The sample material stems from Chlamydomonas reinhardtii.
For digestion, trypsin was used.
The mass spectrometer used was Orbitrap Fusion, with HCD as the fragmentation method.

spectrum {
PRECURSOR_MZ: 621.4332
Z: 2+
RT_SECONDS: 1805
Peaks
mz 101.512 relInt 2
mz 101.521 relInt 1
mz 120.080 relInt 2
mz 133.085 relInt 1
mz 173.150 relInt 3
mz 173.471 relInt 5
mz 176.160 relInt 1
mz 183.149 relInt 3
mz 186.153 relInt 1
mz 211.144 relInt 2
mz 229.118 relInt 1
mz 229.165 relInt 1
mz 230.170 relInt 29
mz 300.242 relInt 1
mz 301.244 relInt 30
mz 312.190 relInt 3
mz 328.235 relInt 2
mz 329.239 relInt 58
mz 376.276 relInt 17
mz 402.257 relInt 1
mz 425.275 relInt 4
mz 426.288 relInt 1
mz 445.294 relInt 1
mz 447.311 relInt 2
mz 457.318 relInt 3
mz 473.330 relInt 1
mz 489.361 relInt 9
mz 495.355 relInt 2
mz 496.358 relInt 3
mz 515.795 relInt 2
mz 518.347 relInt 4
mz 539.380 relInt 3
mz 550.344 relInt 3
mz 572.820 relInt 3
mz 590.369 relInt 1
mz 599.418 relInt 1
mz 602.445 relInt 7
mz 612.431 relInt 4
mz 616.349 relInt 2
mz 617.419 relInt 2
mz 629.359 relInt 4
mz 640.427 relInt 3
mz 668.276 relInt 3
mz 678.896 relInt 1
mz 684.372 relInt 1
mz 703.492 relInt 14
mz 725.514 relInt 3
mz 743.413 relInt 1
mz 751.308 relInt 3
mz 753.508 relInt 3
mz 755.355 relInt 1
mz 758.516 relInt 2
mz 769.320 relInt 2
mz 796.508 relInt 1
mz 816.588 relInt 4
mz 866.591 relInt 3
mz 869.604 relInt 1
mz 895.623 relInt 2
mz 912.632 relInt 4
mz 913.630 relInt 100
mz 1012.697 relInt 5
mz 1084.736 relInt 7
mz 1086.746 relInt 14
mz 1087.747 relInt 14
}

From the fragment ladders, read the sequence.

For the precursor at m/z 621.4332 in charge state 2+, the neutral mass is 1240.852 Da.

The y series is read from the C-terminus and starts from water plus a proton (19.018):
y1 376.276: +357.258 = K(+229.16)
y2 489.361: +113.085 = L/I
y3 602.445: +113.084 = L/I
y4 703.492: +101.047 = T
y6 913.630: +210.138 = possibly L/I + P
From the last y ion to the intact peptide (MH+): 328.23 = V with the terminal +229.16

The b-ion series, read from the N-terminus, with a start of 1.007 (one proton):
b1 329.239: +328.232 = V with the terminal +229.16
b2 426.288: +97.049 = P
b3 539.380: +113.092 = L/I
b4 640.427: +101.047 = T
b5 753.508: +113.081 = L/I
b6 866.591: +113.083 = L/I
From the last b ion to the whole peptide (MH+ - H2O): 357.26 = K(+229.16)

Peptide: [TMT6plex]-VPITLIK[TMT6plex] | calculated mass: 1240.852 Da. The mass differences alone cannot distinguish L from I.

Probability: 99%
Ions assigned: PI-CO internal at 183.149; PI internal at 211.144; tag ion at 230.170; a1 at 301.244; PIT internal at 312.190; b1 at 329.239; y1 at 376.276; PITL internal at 425.275; b2 at 426.288; y6²⁺ at 457.318; y2 at 489.361; b3 at 539.380; y3 at 602.445; precursor-H2O²⁺ at 612.431; b4 at 640.427; y4 at 703.492; a5 at 725.514; b5 at 753.508; b6 at 866.591; y6-H2O at 895.623; y6 at 913.630